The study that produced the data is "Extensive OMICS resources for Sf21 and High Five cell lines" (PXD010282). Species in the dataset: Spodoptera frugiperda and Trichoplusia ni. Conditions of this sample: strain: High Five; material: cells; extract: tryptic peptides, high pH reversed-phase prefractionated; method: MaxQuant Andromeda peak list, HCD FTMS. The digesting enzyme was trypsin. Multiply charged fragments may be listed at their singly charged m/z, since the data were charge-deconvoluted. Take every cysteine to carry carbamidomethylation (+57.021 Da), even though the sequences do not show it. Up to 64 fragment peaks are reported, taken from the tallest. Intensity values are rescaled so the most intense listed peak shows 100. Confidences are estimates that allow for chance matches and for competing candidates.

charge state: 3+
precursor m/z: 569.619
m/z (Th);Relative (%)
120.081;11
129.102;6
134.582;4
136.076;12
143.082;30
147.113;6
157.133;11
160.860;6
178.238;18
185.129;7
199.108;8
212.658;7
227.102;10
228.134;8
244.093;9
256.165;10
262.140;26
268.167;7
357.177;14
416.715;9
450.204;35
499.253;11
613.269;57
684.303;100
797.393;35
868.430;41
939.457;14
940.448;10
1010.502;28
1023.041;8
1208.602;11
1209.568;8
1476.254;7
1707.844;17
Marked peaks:
| m/z | ion |
|---|---|
| 147.113 | y1 |
| 262.140 | y2 |
| 450.204 | y4 |
| 613.269 | y5 |
| 684.303 | y6 |
| 797.393 | y7 |
| 868.430 | y8 |
| 939.457 | y9 |
| 1010.502 | y10 |
| 1208.602 | y12 |
| 143.082 | b1 |
| 256.165 | b2 |
| 499.253 | b4 |
| 129.102 | y1-H2O |
| 157.133 | internal-AL-CO |
| 185.129 | internal-AL |
| 199.108 | internal-PT |
| 227.102 | internal-EP |
| 228.134 | internal-IN |
| 244.093 | internal-NE |
| 357.177 | internal-INE |
| 136.076 | imm. Y |
Peptide: [Carbamyl]-VINEPTAAALAYGMDK, probability 0.85
Formula: C74H119N19O25S | Calculated monoisotopic mass: 1705.8345 Da | Explained intensity: 81% | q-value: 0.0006 | Residues whose order the peaks leave open: N3-E4, P5-T6, G13-M14